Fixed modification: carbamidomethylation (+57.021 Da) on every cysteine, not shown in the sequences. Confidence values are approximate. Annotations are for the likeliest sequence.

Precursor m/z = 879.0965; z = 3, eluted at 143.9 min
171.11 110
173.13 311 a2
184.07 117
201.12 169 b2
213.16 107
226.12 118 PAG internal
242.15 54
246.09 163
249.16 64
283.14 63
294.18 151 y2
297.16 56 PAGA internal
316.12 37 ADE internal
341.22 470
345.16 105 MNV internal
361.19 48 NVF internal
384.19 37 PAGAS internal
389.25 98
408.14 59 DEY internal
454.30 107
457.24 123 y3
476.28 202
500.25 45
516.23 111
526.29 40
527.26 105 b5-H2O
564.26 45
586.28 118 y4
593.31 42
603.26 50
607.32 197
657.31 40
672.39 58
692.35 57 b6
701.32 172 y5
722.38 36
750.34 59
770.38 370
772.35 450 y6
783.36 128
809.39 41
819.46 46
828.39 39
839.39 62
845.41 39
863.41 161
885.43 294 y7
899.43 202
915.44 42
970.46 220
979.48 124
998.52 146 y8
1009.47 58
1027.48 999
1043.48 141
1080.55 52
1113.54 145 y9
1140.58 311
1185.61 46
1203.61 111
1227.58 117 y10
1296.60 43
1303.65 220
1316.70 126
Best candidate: SIMNVFYPAGASGLNDLIADEYFK [90%]
Calculated monoisotopic mass: 2634.2676 Da; Mass error: +0.0 ppm; Share of listed intensity explained: 32%; Bonds covered: 11 of 23; Observed mass: 2634.268 Da; Peptide ends: one end was not made by the enzyme; Order not fixed by the main ion series: S1-I2, M3-F6, Y7-L14, F23-K24

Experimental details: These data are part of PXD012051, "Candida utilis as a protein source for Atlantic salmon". The sample material stems from Salmo salar. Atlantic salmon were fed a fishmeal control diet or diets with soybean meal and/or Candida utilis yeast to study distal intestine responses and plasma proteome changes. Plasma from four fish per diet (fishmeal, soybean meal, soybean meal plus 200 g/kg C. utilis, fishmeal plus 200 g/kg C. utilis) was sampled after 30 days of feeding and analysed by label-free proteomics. Sample details: material: blood plasma. Digestion enzyme: trypsin. The instrument in this experiment was Q Exactive.